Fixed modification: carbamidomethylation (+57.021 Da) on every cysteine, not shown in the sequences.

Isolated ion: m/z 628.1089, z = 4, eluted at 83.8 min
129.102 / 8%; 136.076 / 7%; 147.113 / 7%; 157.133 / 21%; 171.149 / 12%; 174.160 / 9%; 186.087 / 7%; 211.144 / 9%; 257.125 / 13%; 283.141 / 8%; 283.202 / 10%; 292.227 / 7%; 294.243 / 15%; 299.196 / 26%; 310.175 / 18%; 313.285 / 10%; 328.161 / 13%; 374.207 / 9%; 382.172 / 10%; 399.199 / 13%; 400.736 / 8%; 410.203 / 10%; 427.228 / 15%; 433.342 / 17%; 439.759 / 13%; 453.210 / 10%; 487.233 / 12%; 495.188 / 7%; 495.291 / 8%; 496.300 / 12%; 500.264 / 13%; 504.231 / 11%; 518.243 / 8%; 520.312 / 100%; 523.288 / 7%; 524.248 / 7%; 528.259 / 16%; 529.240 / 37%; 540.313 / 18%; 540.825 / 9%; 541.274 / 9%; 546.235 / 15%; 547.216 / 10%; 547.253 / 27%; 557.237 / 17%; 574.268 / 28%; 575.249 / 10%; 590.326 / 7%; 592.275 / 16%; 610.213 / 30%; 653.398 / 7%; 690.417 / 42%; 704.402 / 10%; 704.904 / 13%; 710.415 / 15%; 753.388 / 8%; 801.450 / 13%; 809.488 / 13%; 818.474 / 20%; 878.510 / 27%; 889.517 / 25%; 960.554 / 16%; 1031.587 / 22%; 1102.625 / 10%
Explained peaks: 147.113 -> y1 +K, 310.175 -> y2 +Y, 520.312 -> y4 +PL, 690.417 -> y6 +GI, 818.474 -> y7 +Q, 889.517 -> y8 +A, 960.554 -> y9 +A, 1031.587 -> y10 +A, 1102.625 -> y11 +A, 427.228 -> b5, 540.313 -> b6 +I, 653.398 -> b7 +L, 710.415 -> b8 +G, 809.488 -> b9 +V, 129.102 -> y1-H2O, 801.450 -> y7-NH3, 410.203 -> b5-NH3, 523.288 -> b6-NH3, 878.510 -> b10-H2O, 257.125 -> int ANA, 328.161 -> int AAAN, 374.207 -> int PLY, 136.076 -> Imm-Y
Peptide call: LGANAILGVSLAAANAAAAAQGIPLYK (0.99)
Molecular formula: C113H189N31O33
Calculated monoisotopic mass: 2508.4064 Da
Mass error: +0.0 ppm
Share of listed intensity explained: 44%
Bonds covered: 14 of 26
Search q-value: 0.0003
Protein match: Enolase 1 (ENO1, P30575)
Location: 107-133
Taxon: Candida albicans
Observed mass: 2508.406 Da

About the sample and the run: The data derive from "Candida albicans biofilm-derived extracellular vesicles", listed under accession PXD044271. Material from Candida albicans was analysed. Sample details: strain: SC5314; material: biofilm-derived extracellular vesicles; medium: RPMI 1640 with HEPES; time: 48 h biofilm growth. Protease for the digest: trypsin. Run on Q Exactive HF.